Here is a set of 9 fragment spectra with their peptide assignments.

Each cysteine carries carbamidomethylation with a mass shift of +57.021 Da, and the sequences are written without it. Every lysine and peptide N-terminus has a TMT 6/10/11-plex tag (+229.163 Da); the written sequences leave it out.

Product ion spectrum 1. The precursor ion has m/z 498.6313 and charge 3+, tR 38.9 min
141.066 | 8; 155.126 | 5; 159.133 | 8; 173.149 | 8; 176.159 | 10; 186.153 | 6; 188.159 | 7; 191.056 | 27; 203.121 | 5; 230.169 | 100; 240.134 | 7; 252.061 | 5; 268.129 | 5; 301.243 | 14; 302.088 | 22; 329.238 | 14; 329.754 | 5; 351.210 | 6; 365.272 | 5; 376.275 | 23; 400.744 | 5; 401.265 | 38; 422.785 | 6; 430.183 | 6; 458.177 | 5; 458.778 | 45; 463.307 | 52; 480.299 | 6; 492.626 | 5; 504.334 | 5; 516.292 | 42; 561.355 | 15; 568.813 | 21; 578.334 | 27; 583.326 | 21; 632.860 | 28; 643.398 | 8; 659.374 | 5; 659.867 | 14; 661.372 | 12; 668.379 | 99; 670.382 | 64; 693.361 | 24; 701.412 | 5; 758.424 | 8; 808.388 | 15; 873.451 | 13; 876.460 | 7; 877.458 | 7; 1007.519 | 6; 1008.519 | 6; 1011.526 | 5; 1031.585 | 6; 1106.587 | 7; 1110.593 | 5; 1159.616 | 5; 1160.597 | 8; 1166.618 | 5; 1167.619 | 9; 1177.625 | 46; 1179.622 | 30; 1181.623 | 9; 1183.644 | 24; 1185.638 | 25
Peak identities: y1 = 376.275, y2 = 463.307, y3 = 578.334, y4 = 693.361, y5 = 808.388, y6^2 = 583.326, b1 = 329.238, b3^2 = 401.265, b4^2 = 458.778, b5 = 1031.585, b5^2 = 516.292, a1 = 301.243, parent-H2O^3 = 492.626, tag ion = 230.169
Top candidate: VKDDDSK
Confidence: very high
Runners-up: none
Modified residues: only the fixed ones
Monoisotopic mass: 1492.8706 Da
Share of listed intensity explained: 39%
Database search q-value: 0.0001

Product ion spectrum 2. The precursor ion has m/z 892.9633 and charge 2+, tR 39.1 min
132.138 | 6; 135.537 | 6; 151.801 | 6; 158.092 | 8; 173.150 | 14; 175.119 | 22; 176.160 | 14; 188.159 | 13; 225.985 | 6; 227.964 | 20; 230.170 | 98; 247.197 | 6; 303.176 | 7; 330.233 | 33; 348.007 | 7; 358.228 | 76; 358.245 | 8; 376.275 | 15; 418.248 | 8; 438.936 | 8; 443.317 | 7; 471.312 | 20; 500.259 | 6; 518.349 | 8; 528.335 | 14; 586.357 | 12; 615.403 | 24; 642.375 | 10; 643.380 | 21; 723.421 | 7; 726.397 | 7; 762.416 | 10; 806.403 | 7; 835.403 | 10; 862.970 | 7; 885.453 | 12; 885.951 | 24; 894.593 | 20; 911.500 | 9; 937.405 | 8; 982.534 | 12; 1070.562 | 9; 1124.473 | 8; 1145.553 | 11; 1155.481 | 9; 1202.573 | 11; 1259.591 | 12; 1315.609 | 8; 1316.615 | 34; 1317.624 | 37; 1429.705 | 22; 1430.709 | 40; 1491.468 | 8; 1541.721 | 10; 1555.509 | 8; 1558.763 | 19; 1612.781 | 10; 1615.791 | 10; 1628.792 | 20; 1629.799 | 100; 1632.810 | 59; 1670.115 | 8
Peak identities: y1 = 175.119, y2 = 303.176, b1 = 358.228, b2 = 471.312, b3 = 528.335, b5 = 642.375, y1-NH3 = 158.092, a1 = 330.233, a2 = 443.317, tag ion = 230.170
Top candidate: QLGGGPGNASVGNSGQR
Confidence: high
Runners-up: none
Modified residues: only the fixed ones
Monoisotopic mass: 1783.9128 Da
Share of listed intensity explained: 27%
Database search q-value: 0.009

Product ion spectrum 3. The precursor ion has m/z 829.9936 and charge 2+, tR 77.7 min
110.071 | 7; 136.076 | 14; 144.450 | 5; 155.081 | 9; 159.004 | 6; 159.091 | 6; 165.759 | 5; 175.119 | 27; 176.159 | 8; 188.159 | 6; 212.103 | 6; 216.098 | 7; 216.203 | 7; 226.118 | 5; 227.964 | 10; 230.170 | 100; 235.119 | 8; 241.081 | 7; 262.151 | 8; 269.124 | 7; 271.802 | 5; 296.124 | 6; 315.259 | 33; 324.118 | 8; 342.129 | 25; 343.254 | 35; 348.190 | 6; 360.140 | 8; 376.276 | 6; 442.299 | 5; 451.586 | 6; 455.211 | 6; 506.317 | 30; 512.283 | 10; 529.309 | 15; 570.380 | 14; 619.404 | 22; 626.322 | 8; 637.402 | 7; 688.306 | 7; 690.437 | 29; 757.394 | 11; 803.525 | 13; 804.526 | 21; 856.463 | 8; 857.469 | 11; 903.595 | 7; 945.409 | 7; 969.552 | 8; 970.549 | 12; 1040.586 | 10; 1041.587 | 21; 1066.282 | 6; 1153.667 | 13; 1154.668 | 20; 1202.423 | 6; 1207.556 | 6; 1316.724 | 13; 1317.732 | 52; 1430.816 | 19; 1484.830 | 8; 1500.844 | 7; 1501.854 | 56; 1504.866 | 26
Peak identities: y1 = 175.119, y2 = 262.151, y5 = 529.309, y7 = 757.394, y8 = 856.463, y9 = 969.552, y10 = 1040.586, y11 = 1153.667, y12 = 1316.724, b1 = 343.254, b2 = 506.317, b3 = 619.404, b4 = 690.437, b5 = 803.525, y5-NH3 = 512.283, y6-NH3 = 626.322, a1 = 315.259, int NPG = 269.124, int YLA = 348.190, immonium Y = 136.076, tag ion = 230.170
Top candidate: IYLAIVNNPGISR
Confidence: very high
Runners-up: none
Modified residues: only the fixed ones
Monoisotopic mass: 1657.9718 Da
Share of listed intensity explained: 46%
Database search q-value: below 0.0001
Source protein: Tiggrin (Tig, Q9VMD9)

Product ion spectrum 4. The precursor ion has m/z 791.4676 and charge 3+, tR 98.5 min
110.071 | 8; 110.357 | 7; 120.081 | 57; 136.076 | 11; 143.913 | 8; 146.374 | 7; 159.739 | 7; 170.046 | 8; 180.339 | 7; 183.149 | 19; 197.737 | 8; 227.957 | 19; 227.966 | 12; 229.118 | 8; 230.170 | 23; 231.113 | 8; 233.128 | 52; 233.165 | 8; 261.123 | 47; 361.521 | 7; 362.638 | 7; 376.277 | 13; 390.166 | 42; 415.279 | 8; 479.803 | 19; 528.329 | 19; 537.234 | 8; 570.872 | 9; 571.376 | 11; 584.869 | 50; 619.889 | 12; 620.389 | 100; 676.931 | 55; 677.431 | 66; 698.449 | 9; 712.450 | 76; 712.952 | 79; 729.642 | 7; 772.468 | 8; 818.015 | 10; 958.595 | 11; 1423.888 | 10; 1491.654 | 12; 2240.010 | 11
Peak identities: b3^2 = 415.279, b4 = 958.595, b4^2 = 479.803, b5^2 = 528.329, b6^2 = 584.869, b7^2 = 620.389, b8^2 = 676.931, b9 = 1423.888, b9^2 = 712.450, int PY-CO = 233.128, int PY = 261.123, int PYE = 390.166, int PYEF = 537.234, immonium F = 120.081, immonium Y = 136.076, tag ion = 230.170, b8^2 13C = 677.431, b9^2 13C = 712.952
Top candidate: KLEEPIALAPIPYEFIA
Confidence: high
Runners-up: none
Modified residues: only the fixed ones
Monoisotopic mass: 2371.3809 Da
Share of listed intensity explained: 75%
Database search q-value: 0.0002
Source protein: Large ribosomal subunit protein eL21 (RpL21, Q9V9M7)

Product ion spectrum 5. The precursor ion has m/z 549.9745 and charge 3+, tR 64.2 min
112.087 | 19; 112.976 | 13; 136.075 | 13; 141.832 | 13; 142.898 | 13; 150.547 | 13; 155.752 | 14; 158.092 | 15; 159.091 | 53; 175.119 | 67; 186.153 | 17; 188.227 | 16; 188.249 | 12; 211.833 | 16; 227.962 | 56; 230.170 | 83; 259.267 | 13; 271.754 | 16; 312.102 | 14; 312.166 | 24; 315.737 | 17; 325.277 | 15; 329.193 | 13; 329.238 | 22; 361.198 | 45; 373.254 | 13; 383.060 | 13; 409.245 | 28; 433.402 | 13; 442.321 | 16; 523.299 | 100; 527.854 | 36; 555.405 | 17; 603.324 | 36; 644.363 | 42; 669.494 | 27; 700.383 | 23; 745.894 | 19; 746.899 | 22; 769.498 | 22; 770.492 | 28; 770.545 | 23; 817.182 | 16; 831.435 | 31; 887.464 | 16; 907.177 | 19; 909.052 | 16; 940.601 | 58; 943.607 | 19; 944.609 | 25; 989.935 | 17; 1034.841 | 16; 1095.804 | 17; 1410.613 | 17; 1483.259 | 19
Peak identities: y1 = 175.119, y2 = 361.198, y4 = 603.324, y6 = 831.435, b3^2 = 409.245, b5^2 = 523.299, b7^2 = 644.363, y1-NH3 = 158.092, immonium R-NH3 = 112.087, immonium W = 159.091, tag ion = 230.170
Top candidate: KDDLDLEWR
Confidence: high
Runners-up: none
Modified residues: only the fixed ones
Monoisotopic mass: 1646.9034 Da
Share of listed intensity explained: 38%
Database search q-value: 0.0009

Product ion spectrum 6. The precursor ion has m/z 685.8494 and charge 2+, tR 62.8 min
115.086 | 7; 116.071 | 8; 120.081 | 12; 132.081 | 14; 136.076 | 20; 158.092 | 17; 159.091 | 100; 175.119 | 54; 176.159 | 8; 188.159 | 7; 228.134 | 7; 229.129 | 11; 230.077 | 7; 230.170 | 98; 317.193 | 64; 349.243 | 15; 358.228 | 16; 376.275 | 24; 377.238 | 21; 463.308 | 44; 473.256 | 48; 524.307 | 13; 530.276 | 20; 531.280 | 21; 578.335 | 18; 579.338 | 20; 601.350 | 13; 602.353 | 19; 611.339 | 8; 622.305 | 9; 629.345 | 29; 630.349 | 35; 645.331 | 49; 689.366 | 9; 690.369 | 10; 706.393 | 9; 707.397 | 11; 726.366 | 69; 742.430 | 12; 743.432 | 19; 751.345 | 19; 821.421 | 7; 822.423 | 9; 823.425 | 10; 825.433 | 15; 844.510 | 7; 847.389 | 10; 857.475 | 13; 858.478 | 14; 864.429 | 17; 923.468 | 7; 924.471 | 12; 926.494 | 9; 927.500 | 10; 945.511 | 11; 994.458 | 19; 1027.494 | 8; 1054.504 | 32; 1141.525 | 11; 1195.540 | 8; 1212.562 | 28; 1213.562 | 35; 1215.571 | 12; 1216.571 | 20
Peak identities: y1 = 175.119, y3 = 317.193, y6 = 645.331, y8 = 847.389, y9 = 994.458, b1 = 377.238, b2 = 524.307, b3 = 611.339, b4 = 726.366, b5 = 825.433, b7 = 1054.504, y1-NH3 = 158.092, y2-NH3 = 229.129, a1 = 349.243, immonium F = 120.081, tag ion = 230.170
Top candidate: FFSDVNDAAR
Confidence: very high
Runners-up: none
Modified residues: only the fixed ones
Monoisotopic mass: 1369.6829 Da
Share of listed intensity explained: 38%
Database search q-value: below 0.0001

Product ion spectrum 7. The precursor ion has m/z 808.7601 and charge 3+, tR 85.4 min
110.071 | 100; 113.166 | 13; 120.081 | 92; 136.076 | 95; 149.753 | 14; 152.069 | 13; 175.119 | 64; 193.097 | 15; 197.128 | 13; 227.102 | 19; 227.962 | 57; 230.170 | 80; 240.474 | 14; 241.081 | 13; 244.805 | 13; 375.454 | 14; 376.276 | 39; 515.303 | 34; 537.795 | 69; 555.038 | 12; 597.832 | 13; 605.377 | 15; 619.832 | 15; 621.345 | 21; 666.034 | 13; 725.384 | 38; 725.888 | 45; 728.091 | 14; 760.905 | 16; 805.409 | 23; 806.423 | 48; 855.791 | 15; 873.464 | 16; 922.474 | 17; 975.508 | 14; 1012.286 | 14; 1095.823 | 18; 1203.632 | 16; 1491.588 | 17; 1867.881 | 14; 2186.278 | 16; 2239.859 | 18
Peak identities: y1 = 175.119, y7 = 805.409, y9 = 975.508, y11 = 1203.632, b5^2 = 537.795, b8^2 = 725.384, b9^2 = 760.905, immonium F = 120.081, tag ion = 230.170, b8^2 13C = 725.888
Top candidate: KEENDFLDAVMATPVMR
Confidence: high
Runners-up: none
Modified residues: only the fixed ones
Monoisotopic mass: 2423.2594 Da
Share of listed intensity explained: 37%
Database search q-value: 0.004
Source protein: Endoribonuclease Arlr (Arlr, Q9VZ49)

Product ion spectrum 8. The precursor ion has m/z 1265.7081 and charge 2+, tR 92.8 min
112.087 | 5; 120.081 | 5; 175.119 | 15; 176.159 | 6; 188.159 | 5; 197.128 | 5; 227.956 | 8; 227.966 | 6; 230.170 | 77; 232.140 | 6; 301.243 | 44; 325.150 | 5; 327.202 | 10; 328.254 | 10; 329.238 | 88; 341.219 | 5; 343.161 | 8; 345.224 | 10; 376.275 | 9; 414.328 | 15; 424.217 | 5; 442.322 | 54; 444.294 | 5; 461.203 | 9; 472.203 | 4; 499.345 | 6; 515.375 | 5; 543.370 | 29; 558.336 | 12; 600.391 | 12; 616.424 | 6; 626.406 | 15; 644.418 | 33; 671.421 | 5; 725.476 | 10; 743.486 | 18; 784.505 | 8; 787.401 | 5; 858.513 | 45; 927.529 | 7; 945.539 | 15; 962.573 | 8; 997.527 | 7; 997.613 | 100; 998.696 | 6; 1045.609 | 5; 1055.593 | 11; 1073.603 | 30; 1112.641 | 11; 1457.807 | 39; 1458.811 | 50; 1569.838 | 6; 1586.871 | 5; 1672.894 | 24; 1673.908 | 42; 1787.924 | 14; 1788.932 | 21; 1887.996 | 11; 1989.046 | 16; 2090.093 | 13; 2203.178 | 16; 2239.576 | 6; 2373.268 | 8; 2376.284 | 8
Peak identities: y1 = 175.119, y2 = 232.140, y3 = 345.224, y4 = 444.294, y5 = 558.336, y6 = 671.421, y7 = 784.505, y10 = 997.613, y11 = 1112.641, y14 = 1457.807, y16 = 1672.894, y17 = 1787.924, b1 = 329.238, b2 = 442.322, b3 = 543.370, b4 = 644.418, b5 = 743.486, b6 = 858.513, b7 = 945.539, b8 = 1073.603, b4-H2O = 626.406, b5-H2O = 725.476, b7-H2O = 927.529, b8-H2O = 1055.593, a1 = 301.243, a2 = 414.328, a3 = 515.375, a4 = 616.424, a8 = 1045.609, int INV = 327.202, int LIN = 341.219, int PTFD = 461.203, immonium R-NH3 = 112.087, immonium F = 120.081, tag ion = 230.170, y14 13C = 1458.811, y16 13C = 1673.908, y17 13C = 1788.932
Top candidate: VITTVDSQPTFDGGVLINVLGR
Confidence: very high
Runners-up: none
Modified residues: only the fixed ones
Monoisotopic mass: 2529.4005 Da
Share of listed intensity explained: 82%
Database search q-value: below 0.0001
Source protein: NTF2-related export protein (Ntf-2, Q9VRD6)

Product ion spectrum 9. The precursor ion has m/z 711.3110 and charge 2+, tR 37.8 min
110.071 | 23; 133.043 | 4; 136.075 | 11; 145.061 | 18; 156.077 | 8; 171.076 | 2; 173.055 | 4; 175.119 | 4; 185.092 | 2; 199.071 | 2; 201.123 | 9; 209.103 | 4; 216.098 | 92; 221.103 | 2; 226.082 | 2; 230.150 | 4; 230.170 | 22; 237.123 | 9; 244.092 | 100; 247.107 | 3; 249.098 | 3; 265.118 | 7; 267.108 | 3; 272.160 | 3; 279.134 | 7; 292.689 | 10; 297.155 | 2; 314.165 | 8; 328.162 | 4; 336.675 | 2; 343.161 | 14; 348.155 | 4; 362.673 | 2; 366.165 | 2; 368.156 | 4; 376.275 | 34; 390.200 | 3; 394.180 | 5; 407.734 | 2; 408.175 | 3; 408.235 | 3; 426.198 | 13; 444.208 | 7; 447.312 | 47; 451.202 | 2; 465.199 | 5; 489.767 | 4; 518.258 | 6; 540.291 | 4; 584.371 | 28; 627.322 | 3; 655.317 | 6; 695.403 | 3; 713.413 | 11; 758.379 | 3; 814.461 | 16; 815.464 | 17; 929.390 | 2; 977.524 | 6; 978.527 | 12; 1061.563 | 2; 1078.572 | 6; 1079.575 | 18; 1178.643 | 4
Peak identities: y2 = 279.134, b1 = 390.200, b2 = 518.258, b3 = 655.317, b4^2 = 408.175, b5 = 929.390, b5^2 = 465.199, a3 = 627.322, immonium H = 110.071, immonium C(cam) = 133.043, immonium Y = 136.075, tag ion = 230.170
Top candidate: CQHCNVDPY
Confidence: high
Runners-up: none
Modified residues: only the fixed ones
Monoisotopic mass: 1420.6067 Da
Share of listed intensity explained: 14%
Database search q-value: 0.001
Source protein: Bomanin bicipital 3, isoform A (BomBc3, Q9VD48)

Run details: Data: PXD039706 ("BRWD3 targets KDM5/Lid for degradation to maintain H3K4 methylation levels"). The sample was prepared from Drosophila melanogaster. Sample details: material: embryos; time: 18-24 h after egg laying; extract: anti-HA immunoprecipitation; mixed conditions: BRWD3-HA IP and Oregon-R control IP, 3 replicates each. enzyme=trypsin. The spectra come from Orbitrap Fusion, and fragmentation was by HCD.